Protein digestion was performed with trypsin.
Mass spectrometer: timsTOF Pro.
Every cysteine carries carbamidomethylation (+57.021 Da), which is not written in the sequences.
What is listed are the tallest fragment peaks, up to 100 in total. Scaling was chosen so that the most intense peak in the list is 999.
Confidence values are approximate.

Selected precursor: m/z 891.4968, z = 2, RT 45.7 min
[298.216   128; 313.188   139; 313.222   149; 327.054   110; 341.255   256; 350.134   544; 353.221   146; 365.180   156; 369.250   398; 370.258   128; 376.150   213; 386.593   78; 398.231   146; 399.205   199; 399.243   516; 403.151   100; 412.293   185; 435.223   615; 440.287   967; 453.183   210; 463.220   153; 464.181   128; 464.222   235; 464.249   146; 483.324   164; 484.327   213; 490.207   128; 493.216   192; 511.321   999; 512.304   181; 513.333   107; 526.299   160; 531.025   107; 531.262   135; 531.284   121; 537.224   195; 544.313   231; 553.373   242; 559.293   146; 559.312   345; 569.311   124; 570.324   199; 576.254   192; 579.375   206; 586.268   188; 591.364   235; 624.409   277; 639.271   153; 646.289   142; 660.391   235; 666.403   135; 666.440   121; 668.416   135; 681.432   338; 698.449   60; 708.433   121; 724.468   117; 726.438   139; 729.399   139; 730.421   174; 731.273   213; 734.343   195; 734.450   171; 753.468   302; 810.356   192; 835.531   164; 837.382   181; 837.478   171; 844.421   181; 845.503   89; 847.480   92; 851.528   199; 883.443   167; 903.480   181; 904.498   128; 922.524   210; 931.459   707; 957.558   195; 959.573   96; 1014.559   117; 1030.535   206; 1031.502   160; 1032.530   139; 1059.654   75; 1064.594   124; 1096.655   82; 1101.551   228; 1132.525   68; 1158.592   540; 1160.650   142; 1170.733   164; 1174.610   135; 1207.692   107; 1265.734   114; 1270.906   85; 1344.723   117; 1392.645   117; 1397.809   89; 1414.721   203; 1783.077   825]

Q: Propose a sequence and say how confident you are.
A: AALLAALGAVSDAVNQAAR
Estimated confidence: almost certain
Other contenders: n/a

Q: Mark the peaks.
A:
559.293 → y5+
729.399 → y7+
844.421 → y8+
931.459 → y9+
1030.535 → y10+
1101.551 → y11+
1158.592 → y12+
369.250 → b4+
440.287 → b5+
511.321 → b6+
624.409 → b7+
681.432 → b8+
851.528 → b10+
847.480 → y18-NH3++
734.450 → b9-H2O+
341.255 → a4+
412.293 → a5+
313.188 → AALG internal

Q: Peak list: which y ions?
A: y5, y7, y8, y9, y10, y11 and y12.

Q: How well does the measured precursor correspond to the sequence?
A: Theoretical m/z 891.4970; mass error -0.3 ppm.

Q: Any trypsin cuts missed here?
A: The peptide contains none.